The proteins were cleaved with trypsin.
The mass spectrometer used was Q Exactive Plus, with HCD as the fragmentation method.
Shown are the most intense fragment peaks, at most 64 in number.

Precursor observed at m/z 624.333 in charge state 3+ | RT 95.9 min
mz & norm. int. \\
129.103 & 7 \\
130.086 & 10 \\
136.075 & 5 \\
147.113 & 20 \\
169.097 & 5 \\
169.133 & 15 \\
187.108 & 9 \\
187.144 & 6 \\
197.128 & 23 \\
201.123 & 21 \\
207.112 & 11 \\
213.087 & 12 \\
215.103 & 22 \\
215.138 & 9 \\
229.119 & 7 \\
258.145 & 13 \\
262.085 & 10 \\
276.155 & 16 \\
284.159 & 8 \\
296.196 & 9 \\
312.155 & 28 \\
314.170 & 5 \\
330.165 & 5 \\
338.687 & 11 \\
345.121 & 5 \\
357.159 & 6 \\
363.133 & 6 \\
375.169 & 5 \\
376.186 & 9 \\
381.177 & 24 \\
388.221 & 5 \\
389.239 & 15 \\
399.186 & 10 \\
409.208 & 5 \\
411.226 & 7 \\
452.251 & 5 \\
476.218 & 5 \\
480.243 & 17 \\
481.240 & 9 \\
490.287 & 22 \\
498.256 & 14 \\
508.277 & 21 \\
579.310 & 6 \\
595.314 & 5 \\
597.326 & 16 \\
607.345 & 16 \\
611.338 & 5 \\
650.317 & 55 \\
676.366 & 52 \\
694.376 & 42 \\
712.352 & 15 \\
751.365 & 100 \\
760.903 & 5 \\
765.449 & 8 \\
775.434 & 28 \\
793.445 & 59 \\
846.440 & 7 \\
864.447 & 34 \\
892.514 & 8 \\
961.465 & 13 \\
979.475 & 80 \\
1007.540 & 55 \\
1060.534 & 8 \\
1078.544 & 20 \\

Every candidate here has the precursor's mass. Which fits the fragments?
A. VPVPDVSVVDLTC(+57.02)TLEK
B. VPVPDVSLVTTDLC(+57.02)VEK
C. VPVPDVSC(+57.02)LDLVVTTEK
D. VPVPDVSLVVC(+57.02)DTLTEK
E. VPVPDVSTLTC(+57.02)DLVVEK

Option A, VPVPDVSVVDLTC(+57.02)TLEK. In terms of matched b and y ions, the counts are 18 for A, 7 for B, 7 for C, 8 for D and 7 for E.

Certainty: very strong
Assigned peaks: 147.113 y(1), 276.155 y(2), 389.239 y(3), 490.287 y(4), 650.317 y(5), 751.365 y(6), 376.186 y(6)²⁺, 864.447 y(7), 979.475 y(8), 1078.544 y(9), 197.128 b(2), 296.196 b(3), 508.277 b(5), 607.345 b(6), 694.376 b(7), 793.445 b(8), 892.514 b(9), 1007.540 b(10), 129.103 y(1)-H2O, 130.086 y(1)-NH3, 258.145 y(2)-H2O, 846.440 y(7)-H2O, 961.465 y(8)-H2O, 481.240 y(8)-H2O²⁺, 1060.534 y(9)-H2O, 676.366 b(7)-H2O, 775.434 b(8)-H2O, 169.133 a(2), 765.449 a(8), 169.097 internal VS-H2O, 187.108 internal VS, 187.144 internal LT-CO, 201.123 internal DL-CO, 213.087 internal PD, 215.103 internal DV, 215.138 internal LT, 229.119 internal DL, 262.085 internal TC(+57.02), 312.155 internal VPD, 314.170 internal VVD, 330.165 internal DLT, 345.121 internal TC(+57.02)T-H2O, 357.159 internal LTC(+57.02)-H2O, 363.133 internal TC(+57.02)T, 375.169 internal LTC(+57.02), 399.186 internal PDVS, 409.208 internal PVPD, 411.226 internal VPDV, 476.218 internal LTC(+57.02)T, 498.256 internal PDVSV, 597.326 internal PDVSVV